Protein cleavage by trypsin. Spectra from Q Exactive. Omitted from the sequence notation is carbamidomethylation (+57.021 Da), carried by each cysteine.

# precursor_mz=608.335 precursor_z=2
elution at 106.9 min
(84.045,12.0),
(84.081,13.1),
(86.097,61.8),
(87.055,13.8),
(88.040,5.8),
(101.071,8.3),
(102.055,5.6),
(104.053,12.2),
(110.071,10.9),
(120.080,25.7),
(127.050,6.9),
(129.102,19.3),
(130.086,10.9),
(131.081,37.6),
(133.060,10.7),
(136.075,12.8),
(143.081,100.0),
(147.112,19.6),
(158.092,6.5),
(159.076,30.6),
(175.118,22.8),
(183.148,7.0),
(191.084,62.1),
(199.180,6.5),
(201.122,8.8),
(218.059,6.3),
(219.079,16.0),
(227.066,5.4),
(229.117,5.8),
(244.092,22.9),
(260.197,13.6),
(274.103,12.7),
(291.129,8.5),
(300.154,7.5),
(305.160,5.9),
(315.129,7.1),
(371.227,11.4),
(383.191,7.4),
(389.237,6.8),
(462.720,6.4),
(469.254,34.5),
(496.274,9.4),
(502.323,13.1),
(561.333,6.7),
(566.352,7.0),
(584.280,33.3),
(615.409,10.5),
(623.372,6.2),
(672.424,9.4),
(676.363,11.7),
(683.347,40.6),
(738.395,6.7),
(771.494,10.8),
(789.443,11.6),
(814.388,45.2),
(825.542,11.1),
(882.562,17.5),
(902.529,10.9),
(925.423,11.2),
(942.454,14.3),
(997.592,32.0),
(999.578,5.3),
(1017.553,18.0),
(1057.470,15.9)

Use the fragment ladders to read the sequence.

Precursor m/z = 608.335, charge = 2+, neutral mass = 1214.655 Da.

Start at 19.018 (water plus a proton) and follow the y series from the C-terminus:
y1 147.112: +128.094 = K
y2 260.197: +113.085 = L/I
y3 389.237: +129.040 = E
y4 502.323: +113.086 = L/I
y5 615.409: +113.086 = L/I
y7 825.542: +210.133 = a gap that may be L/I + P (this step gives no order)
y8 882.562: +57.020 = G
y9 997.592: +115.030 = D
Final y -> MH+: 218.07 = a gap that may be A + M(+15.99), or M + S (this step gives no order)

What the steps support is {218.07}DG{210.133}LLELK; they leave the rest open. Mass does not tell L from I, so L stands for either.

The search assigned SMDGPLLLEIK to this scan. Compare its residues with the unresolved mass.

218.07 Da is SM, whose residues add up to 218.073.
210.133 Da is PL, whose residues add up to 210.137.
The peptide's calculated mass is 1214.658 Da.

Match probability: 99%
Fragment ions:
- 147.112: y1+
- 260.197: y2+
- 389.237: y3+
- 502.323: y4+
- 615.409: y5+
- 825.542: y7+
- 882.562: y8+
- 997.592: y9+
- 219.079: b2+
- 129.102: y1-H2O+
- 130.086: y1-NH3+
- 371.227: y3-H2O+
- 191.084: a2+
- 383.191: DGPL internal
- 566.352: PLLLE internal
- 84.045: Imm-E-H2O
- 84.081: Imm-K-NH3
- 86.097: Imm-L/I
- 88.040: Imm-D
- 102.055: Imm-E
- 104.053: Imm-M